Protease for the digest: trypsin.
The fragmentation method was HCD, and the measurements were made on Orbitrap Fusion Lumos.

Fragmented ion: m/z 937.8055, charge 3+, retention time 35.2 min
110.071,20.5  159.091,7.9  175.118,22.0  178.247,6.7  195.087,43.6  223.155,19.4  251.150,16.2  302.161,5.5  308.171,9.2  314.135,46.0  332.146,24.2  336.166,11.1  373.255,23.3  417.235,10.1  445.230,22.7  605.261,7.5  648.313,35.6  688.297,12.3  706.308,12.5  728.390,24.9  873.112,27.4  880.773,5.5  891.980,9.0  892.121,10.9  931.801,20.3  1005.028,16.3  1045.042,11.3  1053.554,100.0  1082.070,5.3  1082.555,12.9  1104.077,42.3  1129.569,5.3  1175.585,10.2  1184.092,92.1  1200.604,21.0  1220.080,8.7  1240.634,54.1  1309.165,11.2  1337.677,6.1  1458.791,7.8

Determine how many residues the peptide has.
Residues: 24.

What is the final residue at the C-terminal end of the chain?
That is arginine (R).

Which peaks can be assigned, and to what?
110.071 -> Imm-H; 175.118 -> y1; 195.087 -> b2; 223.155 -> internal HI-CO; 251.150 -> internal HI; 308.171 -> internal GHI; 314.135 -> b3-H2O; 332.146 -> b3; 373.255 -> y3; 417.235 -> a4; 445.230 -> b4; 605.261 -> b5; 648.313 -> y5; 688.297 -> b6-H2O; 706.308 -> b6; 728.390 -> y12(2+); 873.112 -> y22(3+); 891.980 -> y15(2+); 892.121 -> y23(3+); 931.801 -> prec-H2O(3+); 1005.028 -> y17(2+); 1045.042 -> y18-NH3(2+); 1053.554 -> y18(2+); 1082.555 -> b19(2+); 1104.077 -> y19(2+); 1175.585 -> y20-NH3(2+); 1184.092 -> y20(2+); 1200.604 -> y10; 1220.080 -> b21(2+); 1240.634 -> y21(2+); 1309.165 -> y22(2+); 1337.677 -> y23(2+)

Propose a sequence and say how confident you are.
HGHIC(+57.02)TPPEVVEVRPQVLDC(+57.02)DVVR (very high)